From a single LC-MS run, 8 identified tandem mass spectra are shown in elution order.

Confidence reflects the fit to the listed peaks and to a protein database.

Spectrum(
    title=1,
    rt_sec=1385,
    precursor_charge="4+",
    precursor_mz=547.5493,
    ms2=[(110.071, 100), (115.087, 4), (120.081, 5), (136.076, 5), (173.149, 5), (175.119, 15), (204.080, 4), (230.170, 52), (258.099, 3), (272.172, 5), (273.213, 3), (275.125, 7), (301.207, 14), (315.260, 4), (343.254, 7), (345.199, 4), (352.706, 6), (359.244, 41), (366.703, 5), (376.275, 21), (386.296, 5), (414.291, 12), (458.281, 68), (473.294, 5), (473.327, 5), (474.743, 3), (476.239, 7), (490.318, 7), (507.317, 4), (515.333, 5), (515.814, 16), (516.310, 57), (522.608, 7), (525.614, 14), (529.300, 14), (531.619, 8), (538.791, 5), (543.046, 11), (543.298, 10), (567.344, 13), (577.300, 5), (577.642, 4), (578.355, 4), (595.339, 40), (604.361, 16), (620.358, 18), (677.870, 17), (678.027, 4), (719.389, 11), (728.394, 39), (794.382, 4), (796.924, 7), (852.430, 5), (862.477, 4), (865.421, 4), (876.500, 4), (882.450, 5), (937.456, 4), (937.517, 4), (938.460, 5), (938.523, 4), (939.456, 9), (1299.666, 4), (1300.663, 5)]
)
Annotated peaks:
  376.275 y1
  490.318 y2
  604.361 y3
  719.389 y4
  882.450 y5
  620.358 y6(2+)
  677.870 y7(2+)
  728.394 y8(2+)
  796.924 y9(2+)
  531.619 y9(3+)
  577.300 y10(3+)
  343.254 b1
  458.281 b2
  595.339 b3
  366.703 b4(2+)
  474.743 b6(2+)
  359.244 y1-NH3
  473.294 y2-NH3
  865.421 y5-NH3
  315.260 a1
  567.344 a3
  543.046 precursor-H2O(4+)
  543.298 precursor-NH3(4+)
  275.125 int. HH
  110.071 imm(H)
  136.076 imm(Y)
  230.170 intact tag
Leading candidate: [TMT6plex]-IDHHTDK[TMT6plex]YDNNK[TMT6plex] [very strong]
Calculated mass: 2186.1689 Da | Bond coverage: 11 of 11

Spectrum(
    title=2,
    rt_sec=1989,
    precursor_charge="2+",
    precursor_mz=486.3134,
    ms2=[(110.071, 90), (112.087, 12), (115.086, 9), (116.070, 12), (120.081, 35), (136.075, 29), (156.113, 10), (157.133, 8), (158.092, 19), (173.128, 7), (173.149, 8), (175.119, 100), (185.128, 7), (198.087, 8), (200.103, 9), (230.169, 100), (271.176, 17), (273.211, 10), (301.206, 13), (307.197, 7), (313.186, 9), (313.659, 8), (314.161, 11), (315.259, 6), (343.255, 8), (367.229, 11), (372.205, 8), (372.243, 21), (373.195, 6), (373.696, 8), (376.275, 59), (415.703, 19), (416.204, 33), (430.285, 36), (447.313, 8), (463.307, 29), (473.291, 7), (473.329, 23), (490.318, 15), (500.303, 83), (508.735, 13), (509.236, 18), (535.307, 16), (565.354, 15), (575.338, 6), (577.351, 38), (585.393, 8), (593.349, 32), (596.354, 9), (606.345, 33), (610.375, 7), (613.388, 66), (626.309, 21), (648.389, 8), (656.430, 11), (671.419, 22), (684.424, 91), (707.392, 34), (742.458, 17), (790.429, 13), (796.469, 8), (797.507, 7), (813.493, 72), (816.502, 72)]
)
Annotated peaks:
  175.119 y1
  671.419 y6
  301.206 b1
  372.243 b2
  500.303 b3
  613.388 b4
  684.424 b5
  797.507 b6
  158.092 y1-NH3
  271.176 y2-NH3
  596.354 b4-NH3
  273.211 a1
  585.393 a4
  656.430 a5
  313.186 int. AQL
  112.087 imm(R-NH3)
  230.169 intact tag
Leading candidate: [TMT6plex]-AAQLAIR [very strong]
Calculated mass: 970.6127 Da | Bond coverage: 6 of 6

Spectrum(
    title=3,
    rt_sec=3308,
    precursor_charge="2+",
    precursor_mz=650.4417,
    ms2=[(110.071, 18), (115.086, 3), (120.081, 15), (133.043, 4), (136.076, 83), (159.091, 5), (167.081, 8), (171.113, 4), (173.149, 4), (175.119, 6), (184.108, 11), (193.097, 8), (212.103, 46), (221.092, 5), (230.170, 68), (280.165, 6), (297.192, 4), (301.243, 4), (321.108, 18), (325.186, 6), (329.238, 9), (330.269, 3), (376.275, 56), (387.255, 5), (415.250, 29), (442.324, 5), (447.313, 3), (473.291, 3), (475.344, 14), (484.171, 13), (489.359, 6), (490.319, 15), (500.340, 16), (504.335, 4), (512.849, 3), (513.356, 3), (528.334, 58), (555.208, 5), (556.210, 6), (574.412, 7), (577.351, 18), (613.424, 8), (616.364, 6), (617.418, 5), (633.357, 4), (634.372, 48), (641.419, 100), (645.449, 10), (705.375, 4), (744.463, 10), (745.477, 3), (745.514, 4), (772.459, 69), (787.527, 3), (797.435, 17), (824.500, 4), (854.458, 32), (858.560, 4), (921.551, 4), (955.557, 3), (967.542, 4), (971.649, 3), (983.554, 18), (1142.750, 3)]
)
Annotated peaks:
  376.275 y1
  447.313 y2
  617.418 y4
  787.527 y6
  858.560 y7
  971.649 y8
  329.238 b1
  442.324 b2
  513.356 b3
  301.243 a1
  230.170 intact tag
Leading candidate: [TMT6plex]-VIAGIGLAK[TMT6plex] [strong]
Calculated mass: 1298.8692 Da | Bond coverage: 6 of 8

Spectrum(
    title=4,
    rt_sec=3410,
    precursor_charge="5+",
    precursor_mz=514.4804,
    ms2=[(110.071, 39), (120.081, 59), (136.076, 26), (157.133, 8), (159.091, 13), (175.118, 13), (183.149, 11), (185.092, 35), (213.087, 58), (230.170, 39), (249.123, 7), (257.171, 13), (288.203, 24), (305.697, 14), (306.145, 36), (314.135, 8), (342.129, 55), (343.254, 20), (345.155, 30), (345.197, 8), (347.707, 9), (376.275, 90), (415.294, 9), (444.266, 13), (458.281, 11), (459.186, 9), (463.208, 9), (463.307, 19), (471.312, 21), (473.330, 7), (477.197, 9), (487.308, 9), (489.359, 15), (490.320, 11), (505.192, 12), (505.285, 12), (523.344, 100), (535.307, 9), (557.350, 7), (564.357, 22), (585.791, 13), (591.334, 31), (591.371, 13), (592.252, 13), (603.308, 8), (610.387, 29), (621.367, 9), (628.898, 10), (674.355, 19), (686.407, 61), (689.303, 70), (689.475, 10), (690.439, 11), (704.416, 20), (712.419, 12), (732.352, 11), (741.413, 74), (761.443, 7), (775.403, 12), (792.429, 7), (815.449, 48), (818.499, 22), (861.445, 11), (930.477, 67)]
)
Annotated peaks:
  175.118 y1
  288.203 y2
  585.791 y10(2+)
  345.197 b1
  458.281 b2
  674.355 b4
  775.403 b5
  110.071 imm(H)
  230.170 intact tag
Leading candidate: [TMT6plex]-DITDTLVAINIHDGAHHLDLR [strong]
Calculated mass: 2567.3659 Da | Bond coverage: 7 of 20

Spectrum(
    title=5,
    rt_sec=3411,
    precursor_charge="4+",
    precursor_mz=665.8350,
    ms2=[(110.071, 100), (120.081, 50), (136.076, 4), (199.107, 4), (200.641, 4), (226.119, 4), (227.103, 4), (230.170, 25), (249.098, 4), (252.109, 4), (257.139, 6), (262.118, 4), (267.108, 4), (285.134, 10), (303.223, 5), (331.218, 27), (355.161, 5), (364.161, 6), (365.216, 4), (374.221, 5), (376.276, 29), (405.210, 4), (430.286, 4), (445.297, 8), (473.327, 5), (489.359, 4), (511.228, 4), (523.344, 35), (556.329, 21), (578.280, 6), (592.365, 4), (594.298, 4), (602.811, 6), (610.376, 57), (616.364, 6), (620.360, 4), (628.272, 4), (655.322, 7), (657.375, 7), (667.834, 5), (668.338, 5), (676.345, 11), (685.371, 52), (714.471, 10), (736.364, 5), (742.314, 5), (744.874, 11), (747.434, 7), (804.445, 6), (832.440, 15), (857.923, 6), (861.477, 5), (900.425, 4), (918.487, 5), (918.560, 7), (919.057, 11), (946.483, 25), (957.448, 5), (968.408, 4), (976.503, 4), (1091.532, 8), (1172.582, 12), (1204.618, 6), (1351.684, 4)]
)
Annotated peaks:
  376.276 y1
  523.344 y2
  610.376 y3
  747.434 y4
  374.221 y4(2+)
  861.477 y5
  976.503 y6
  1091.532 y7
  1204.618 y8
  602.811 y8(2+)
  1351.684 y9
  676.345 y9(2+)
  744.874 y10(2+)
  857.923 y12(2+)
  331.218 b1
  556.329 b3
  685.371 b4
  832.440 b5
  946.483 b6
  1172.582 b8
  655.322 b9(2+)
  900.425 b13(2+)
  957.448 b14(2+)
  592.365 y3-H2O
  365.216 y4-H2O(2+)
  594.298 y8-NH3(2+)
  667.834 y9-NH3(2+)
  736.364 y10-NH3(2+)
  303.223 a1
  657.375 a4
  804.445 a5
  918.487 a6
  199.107 int. PE-CO
  226.119 int. PQ
  227.103 int. PE
  249.098 int. EH-H2O
  252.109 int. NH
  257.139 int. HF-CO
  262.118 int. FN
  267.108 int. EH
  285.134 int. HF
  355.161 int. PQE
  364.161 int. PEH
  511.228 int. PEHF
  110.071 imm(H)
  120.081 imm(F)
  230.170 intact tag
  668.338 y9-NH3(2+) iso1
Leading candidate: [TMT6plex]-TPQEFNPEHFLDDNHSFK[TMT6plex] [very strong]
Calculated mass: 2659.3073 Da | Bond coverage: 15 of 17

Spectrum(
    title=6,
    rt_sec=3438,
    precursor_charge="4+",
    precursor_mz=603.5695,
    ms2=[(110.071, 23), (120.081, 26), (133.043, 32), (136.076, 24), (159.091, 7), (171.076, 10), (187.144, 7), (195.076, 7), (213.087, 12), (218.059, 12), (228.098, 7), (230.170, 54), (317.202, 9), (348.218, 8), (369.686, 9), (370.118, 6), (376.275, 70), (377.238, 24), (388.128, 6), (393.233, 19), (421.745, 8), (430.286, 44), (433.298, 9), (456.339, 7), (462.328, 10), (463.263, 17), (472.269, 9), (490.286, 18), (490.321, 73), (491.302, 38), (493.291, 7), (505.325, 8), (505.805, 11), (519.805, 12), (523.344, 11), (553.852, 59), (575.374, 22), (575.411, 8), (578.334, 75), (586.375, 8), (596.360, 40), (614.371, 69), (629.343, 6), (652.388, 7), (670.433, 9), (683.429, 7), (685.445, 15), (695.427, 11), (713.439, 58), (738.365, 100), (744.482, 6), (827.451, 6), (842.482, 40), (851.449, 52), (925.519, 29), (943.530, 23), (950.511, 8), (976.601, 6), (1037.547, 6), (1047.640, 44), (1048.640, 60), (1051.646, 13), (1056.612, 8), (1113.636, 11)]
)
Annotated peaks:
  376.275 y1
  491.302 y2
  578.334 y3
  738.365 y4
  369.686 y4(2+)
  851.449 y5
  950.511 y6
  1037.547 y7
  317.202 b1
  430.286 b2
  614.371 b4
  713.439 b5
  842.482 b6
  943.530 b7
  1056.612 b8
  1113.636 b9
  596.360 b4-H2O
  695.427 b5-H2O
  925.519 b7-H2O
  586.375 a4
  685.445 a5
  218.059 int. GC[Carbamidomethyl]
  133.043 imm(C(cam))
  230.170 intact tag
Leading candidate: [TMT6plex]-SLPSVETLGC[Carbamidomethyl]TSVIC[Carbamidomethyl]SDK[TMT6plex] [very strong]
Calculated mass: 2410.2489 Da | Bond coverage: 15 of 17

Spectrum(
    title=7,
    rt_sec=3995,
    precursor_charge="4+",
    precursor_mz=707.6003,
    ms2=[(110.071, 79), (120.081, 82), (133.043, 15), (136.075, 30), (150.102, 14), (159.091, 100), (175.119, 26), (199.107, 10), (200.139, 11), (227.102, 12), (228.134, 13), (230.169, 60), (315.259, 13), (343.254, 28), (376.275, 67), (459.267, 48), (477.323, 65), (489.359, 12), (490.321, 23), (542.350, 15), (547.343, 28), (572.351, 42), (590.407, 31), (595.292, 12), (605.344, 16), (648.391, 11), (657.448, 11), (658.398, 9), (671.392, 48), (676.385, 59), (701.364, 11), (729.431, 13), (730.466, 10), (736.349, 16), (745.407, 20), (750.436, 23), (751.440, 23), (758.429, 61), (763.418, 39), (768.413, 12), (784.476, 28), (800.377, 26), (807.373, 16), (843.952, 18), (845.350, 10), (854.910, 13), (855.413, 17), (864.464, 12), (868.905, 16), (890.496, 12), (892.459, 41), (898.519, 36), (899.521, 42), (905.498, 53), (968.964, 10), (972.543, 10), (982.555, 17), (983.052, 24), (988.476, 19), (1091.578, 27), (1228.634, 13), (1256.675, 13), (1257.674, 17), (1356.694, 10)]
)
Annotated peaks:
  175.119 y1
  459.267 y4
  572.351 y5
  758.429 y6
  905.498 y7
  1091.578 y8
  1228.634 y9
  1356.694 y10
  855.413 y13(2+)
  343.254 b1
  490.321 b2
  547.343 b3
  676.385 b4
  763.418 b5
  892.459 b6
  736.349 b11(2+)
  800.377 b12(2+)
  868.905 b13(2+)
  745.407 b5-H2O
  315.259 a1
  648.391 a4
  864.464 a6
  199.107 int. EP-CO
  200.139 int. LN-CO
  227.102 int. EP
  228.134 int. LN
  110.071 imm(H)
  120.081 imm(F)
  159.091 imm(W)
  230.169 intact tag
Leading candidate: [TMT6plex]-IFGESEPESHEQHWFWIGLNR [very strong]
Calculated mass: 2826.3717 Da | Bond coverage: 15 of 20

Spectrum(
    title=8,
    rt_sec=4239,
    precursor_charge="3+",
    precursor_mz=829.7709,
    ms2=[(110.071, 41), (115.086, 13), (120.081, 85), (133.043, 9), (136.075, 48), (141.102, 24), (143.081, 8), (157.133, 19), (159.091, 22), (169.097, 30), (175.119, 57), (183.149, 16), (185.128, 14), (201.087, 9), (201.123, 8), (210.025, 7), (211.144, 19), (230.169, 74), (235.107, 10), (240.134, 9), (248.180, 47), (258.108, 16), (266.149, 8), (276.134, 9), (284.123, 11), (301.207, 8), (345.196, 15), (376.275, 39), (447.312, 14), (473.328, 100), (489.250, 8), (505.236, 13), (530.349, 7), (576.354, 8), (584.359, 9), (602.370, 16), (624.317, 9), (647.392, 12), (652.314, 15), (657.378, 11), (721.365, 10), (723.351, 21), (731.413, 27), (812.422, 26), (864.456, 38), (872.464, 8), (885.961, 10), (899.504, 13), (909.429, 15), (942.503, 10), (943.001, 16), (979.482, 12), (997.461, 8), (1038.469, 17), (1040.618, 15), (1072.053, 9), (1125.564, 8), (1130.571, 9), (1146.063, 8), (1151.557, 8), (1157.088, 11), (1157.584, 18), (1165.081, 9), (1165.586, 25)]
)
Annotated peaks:
  175.119 y1
  505.236 y4
  864.456 y7
  979.482 y8
  1072.053 y16(2+)
  345.196 b1
  489.250 b3
  652.314 b4
  723.351 b5
  909.429 b6
  1038.469 b7
  1151.557 b8
  812.422 b10(2+)
  885.961 b11(2+)
  942.503 b12(2+)
  1157.088 b16(2+)
  624.317 a4
  120.081 imm(F)
  136.075 imm(Y)
  159.091 imm(W)
  230.169 intact tag
  943.001 b12(2+) iso1
  1157.584 b16(2+) iso1
Leading candidate: [TMT6plex]-DGSYAWEIK[TMT6plex]DFLVSQDR [very strong]
Calculated mass: 2486.2847 Da | Bond coverage: 13 of 16

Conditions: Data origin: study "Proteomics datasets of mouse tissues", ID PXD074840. The sample was sourced from Mus musculus. Enzyme: trypsin. The measurements used Orbitrap Exploris 240 as the mass spectrometer and HCD for fragmentation.